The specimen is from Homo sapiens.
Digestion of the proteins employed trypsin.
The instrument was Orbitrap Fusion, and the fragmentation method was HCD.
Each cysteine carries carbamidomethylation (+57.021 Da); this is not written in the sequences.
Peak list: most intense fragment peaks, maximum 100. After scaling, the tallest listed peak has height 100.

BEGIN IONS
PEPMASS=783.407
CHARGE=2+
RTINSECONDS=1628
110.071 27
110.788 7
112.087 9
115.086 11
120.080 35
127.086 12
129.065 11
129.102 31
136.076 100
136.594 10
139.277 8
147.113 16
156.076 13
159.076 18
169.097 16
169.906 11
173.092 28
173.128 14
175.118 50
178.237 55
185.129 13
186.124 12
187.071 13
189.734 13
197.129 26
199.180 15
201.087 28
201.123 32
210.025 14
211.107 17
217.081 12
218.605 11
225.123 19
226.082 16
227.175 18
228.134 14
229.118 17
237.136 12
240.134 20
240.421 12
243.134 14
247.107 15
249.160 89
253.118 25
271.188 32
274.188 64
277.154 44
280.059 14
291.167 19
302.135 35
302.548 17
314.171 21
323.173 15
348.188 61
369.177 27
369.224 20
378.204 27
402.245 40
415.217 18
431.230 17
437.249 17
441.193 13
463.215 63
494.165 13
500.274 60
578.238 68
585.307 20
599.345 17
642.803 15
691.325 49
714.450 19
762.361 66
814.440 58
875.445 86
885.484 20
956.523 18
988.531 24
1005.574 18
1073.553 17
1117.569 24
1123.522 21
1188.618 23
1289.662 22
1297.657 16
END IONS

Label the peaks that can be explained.
147.113 = y1, 291.167 = y3, 348.188 = y4, 463.215 = y5, 578.238 = y6, 691.325 = y7, 762.361 = y8, 875.445 = y9, 988.531 = y10, 1117.569 = y11, 1188.618 = y12, 1289.662 = y13, 277.154 = b2, 378.204 = b3, 129.102 = y1-H2O, 186.124 = y2-H2O, 431.230 = b4-H2O, 249.160 = a2, 302.135 = internal TAE, 314.171 = internal AEI, 415.217 = internal TAEI, 136.076 = imm. Y

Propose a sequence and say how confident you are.
#1 IYTAEILAIDDGSGK (prob. 99%)

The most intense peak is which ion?
The m/z 136.076 peak is imm. Y, meaning the immonium ion of tyrosine.

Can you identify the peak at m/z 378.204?
The signal at m/z 378.204 is annotated b3: the first 3 residues (IYT), charge 1+.